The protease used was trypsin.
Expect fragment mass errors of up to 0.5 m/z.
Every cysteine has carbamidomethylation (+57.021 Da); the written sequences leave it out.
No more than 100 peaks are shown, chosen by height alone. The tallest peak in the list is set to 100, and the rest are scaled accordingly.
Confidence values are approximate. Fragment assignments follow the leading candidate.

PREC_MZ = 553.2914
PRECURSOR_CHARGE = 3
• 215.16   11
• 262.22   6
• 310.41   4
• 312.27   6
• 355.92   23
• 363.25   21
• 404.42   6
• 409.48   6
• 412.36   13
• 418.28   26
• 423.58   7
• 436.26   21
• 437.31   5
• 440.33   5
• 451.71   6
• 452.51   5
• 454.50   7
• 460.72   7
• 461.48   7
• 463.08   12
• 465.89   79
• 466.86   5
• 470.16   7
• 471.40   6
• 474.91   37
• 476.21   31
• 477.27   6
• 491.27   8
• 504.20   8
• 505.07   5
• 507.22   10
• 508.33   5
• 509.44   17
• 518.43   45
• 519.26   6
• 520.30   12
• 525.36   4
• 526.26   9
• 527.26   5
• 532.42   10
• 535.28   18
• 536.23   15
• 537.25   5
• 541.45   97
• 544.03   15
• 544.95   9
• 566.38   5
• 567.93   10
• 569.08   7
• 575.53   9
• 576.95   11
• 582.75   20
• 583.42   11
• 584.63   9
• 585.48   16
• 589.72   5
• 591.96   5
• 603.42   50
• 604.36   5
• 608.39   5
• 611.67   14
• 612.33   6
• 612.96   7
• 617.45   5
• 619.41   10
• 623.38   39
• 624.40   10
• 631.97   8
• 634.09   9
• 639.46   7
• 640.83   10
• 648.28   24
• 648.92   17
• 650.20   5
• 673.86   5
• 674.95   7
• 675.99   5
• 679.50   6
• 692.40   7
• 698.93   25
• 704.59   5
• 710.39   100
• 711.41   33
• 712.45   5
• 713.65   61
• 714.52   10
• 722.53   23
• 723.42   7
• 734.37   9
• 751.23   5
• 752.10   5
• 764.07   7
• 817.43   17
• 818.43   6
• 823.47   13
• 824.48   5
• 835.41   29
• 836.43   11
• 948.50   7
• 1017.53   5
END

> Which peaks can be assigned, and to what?
b2: 215.16
y2: 262.22
y6^2: 355.92
y3: 363.25
y7^2: 412.36
b7^2: 418.28
y8^2: 463.08
b8-18^2: 465.89
b8^2: 474.91
y4: 476.21
y4 isotope: 477.27
b4: 491.27
b9-18^2: 509.44
b9^2: 518.43
y9^2: 520.30
b5: 619.41
y5: 623.38
y5 isotope: 624.40
y11^2: 640.83
b11^2: 648.28
y6-18: 692.40
b12^2: 698.93
y6: 710.39
y6 isotope: 711.41
y12^2: 722.53
b6: 734.37
b7-18: 817.43
y7: 823.47
y7 isotope: 824.48
b7: 835.41
b7 isotope: 836.43
b8: 948.50
b9-18: 1017.53

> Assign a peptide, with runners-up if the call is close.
{"LTYLQDTLSFLTDK": 0.99}

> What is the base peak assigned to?
m/z 710.39 is y6: the last 6 residues (SFLTDK), charge 1+.